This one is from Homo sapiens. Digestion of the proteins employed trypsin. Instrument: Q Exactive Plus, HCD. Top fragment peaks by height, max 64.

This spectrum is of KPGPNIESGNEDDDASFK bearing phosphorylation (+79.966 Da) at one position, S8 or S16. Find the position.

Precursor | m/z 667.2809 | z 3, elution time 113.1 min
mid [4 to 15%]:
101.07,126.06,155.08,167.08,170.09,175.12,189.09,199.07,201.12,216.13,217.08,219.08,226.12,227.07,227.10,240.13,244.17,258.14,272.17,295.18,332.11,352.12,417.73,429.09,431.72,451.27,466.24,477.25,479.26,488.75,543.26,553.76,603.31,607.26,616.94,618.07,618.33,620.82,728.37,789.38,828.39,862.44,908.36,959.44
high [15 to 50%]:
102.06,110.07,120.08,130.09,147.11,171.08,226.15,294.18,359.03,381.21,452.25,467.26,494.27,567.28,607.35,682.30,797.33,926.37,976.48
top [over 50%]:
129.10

With the modification at S8, the peptide reads KPGPNIES[Phospho]GNEDDDASFK. For y3 at 381.21, y6 at 682.30 and y7 at 797.33, S8 gives a match and placement on S16 gives none.

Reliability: secure
Peaks accounted for: 147.11 y1 +K, 294.18 y2 +F, 381.21 y3 +S, 452.25 y4 +A, 567.28 y5 +D, 682.30 y6 +D, 797.33 y7 +D, 926.37 y8 +E, 226.15 b2 +KP, 494.27 b5 +GPN, 607.35 b6 +I, 129.10 y1-H2O, 130.09 y1-NH3, 908.36 y8-H2O, 477.25 b5-NH3, 295.18 b6-H2O++, 862.44 b9-H3PO4, 431.72 b9-H3PO4++, 976.48 b10-H3PO4, 488.75 b10-H3PO4++, 155.08 internal PG, 479.26 internal PGPNI, 102.06 imm. E, 120.08 imm. F